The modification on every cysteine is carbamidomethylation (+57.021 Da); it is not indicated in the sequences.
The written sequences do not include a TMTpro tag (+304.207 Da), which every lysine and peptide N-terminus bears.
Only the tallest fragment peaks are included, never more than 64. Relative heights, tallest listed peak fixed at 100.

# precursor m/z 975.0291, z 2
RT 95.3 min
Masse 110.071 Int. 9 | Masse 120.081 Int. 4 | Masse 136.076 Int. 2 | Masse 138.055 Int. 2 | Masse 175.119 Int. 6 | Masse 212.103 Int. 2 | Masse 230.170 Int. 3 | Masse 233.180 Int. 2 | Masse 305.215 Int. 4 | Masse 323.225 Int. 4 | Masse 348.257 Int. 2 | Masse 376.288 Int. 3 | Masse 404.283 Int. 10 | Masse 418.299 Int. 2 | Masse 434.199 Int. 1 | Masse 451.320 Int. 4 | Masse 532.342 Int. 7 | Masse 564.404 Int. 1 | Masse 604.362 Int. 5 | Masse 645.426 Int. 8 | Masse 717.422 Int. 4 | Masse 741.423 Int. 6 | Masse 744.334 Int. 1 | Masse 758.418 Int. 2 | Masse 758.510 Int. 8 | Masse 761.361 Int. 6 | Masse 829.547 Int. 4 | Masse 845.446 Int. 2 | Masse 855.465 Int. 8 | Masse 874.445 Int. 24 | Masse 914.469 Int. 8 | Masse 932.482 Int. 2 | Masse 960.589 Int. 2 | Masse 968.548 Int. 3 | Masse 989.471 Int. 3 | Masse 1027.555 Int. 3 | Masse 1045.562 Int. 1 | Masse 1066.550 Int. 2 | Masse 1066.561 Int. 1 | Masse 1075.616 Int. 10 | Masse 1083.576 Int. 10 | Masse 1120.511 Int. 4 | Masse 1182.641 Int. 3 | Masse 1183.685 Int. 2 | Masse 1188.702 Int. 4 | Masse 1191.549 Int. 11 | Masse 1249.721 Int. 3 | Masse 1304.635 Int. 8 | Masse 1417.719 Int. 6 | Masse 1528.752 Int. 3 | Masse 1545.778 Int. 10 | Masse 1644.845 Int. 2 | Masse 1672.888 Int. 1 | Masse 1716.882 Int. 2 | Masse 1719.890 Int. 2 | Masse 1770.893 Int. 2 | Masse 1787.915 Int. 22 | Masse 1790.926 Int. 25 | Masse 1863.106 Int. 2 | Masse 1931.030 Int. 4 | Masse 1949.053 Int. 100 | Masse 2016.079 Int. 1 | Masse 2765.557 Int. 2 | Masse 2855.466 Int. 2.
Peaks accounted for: 175.119 = y1, 434.199 = y4, 761.361 = y7, 874.445 = y8, 989.471 = y9, 1120.511 = y10, 1191.549 = y11, 1304.635 = y12, 1417.719 = y13, 1545.778 = y14, 404.283 = b1, 532.342 = b2, 645.426 = b3, 758.510 = b4, 829.547 = b5, 960.589 = b6, 1075.616 = b7, 1188.702 = b8, 744.334 = y7-17, 1528.752 = y14-17, 376.288 = a1, 1949.053 = p, 305.215 = intact tag
Sequence: VQLIAMDLPMVSGDR
Probability: 99%
Could also be: n/a
Modified residues: only the fixed ones
Calculated mass: 1948.0446 Da
Explained intensity: 59%
Cleavages seen: 10 of 14
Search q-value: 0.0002
Neutral mass: 1948.044 Da
Order not fixed by the main ion series: P9-V11, S12-D14

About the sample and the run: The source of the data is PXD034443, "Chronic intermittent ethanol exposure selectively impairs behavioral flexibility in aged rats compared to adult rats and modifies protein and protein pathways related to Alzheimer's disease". This sample is of Rattus norvegicus origin. Digestion of the proteins employed trypsin. Acquisition instrument: Q Exactive HF.